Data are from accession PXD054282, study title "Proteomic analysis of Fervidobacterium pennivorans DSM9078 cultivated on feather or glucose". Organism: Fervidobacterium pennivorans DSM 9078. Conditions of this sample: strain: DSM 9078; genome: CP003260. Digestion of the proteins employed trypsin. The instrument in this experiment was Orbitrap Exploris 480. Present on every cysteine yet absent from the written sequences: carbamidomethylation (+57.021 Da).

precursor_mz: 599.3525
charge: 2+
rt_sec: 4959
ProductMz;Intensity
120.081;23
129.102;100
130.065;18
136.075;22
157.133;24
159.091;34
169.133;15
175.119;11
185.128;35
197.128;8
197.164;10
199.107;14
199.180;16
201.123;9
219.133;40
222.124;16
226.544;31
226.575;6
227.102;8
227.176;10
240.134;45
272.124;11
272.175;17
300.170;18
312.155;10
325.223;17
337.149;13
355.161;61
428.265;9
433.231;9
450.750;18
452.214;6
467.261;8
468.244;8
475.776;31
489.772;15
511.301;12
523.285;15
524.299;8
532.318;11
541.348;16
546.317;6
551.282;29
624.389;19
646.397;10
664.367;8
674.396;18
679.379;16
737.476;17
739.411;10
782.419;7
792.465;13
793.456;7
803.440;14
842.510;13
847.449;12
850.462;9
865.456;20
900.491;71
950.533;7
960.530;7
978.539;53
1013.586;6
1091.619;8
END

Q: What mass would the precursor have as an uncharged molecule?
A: Take the m/z, subtract 1.00728, multiply what remains by 2, and you get 1196.690 Da.

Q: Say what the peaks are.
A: y1 +R 175.119, y5 674.396, y6 +E 803.440, y7 +P 900.491, y7++ 450.750, y8 +I 1013.586, b2 +AI 185.128, a2 157.133, imm. W 159.091

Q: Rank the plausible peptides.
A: AIIPETVLWR (0.99)

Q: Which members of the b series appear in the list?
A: b2.

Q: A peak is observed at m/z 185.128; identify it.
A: Peak m/z 185.128 -> b2: the first 2 residues (AI), charge 1+.

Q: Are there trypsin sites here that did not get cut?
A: Zero.

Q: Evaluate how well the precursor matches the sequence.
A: We calculate m/z 599.3531, so the error is -1.1 ppm.